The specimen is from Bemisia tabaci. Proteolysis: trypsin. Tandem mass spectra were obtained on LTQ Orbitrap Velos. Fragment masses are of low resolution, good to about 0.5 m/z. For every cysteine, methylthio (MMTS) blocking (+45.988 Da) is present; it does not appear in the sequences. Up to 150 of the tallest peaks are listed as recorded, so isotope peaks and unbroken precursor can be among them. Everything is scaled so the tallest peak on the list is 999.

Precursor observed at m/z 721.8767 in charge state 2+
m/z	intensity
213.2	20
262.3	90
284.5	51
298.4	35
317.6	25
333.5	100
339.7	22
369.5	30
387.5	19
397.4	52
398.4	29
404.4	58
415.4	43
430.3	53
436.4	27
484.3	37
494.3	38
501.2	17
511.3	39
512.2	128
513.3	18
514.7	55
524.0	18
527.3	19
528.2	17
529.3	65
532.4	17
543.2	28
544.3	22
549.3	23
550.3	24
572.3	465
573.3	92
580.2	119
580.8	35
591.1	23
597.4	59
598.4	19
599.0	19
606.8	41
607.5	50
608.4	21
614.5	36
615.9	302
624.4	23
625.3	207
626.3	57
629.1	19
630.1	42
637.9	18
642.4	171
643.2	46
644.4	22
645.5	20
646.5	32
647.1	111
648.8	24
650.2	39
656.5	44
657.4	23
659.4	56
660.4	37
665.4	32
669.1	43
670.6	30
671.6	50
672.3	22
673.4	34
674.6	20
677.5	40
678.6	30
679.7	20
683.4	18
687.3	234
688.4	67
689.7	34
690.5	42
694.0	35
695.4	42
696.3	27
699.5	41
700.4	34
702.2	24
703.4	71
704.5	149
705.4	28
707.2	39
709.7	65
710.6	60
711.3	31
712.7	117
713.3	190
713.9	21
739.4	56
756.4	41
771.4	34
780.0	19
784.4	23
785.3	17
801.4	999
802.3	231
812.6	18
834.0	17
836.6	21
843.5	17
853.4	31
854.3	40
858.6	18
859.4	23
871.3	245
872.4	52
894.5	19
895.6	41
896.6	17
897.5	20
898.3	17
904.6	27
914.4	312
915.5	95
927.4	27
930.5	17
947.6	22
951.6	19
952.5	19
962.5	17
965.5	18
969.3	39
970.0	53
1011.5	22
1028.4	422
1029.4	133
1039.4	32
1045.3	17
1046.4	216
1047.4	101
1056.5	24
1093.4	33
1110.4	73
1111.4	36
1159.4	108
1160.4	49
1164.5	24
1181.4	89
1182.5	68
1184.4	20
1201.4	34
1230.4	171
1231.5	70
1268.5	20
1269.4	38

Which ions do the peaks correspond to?
b2 (213.2); y2 (262.3); b5-NH3 (512.2); b5-NH3+i (513.3); b5 (529.3); y6 (572.3); y6+i (573.3); y11²⁺ (580.2); y12²⁺ (615.9); b6-NH3 (625.3); b6-NH3+i (626.3); b6 (642.4); b6+i (643.2); y7 (687.3); y7+i (688.4); precursor-H2O²⁺ (712.7); b7-NH3 (739.4); b7 (756.4); y8 (801.4); y8+i (802.3); b8-H2O (853.4); b8-NH3 (854.3); b8 (871.3); b8+i (872.4); y9 (914.4); y9+i (915.5); y10 (1028.4); y10+i (1029.4); b10 (1039.4); b11 (1110.4); b11+i (1111.4); y11 (1159.4); y11+i (1160.4); b12-NH3 (1164.5); b12 (1181.4); b12+i (1182.5); y12 (1230.4); y12+i (1231.5); b13 (1268.5)

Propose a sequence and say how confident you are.
LVAMNINDPAAASR, probability 0.99

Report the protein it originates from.
Vinculin (BEMITA_LOCUS4833, A0A9P0F2K2), residues 696 to 709.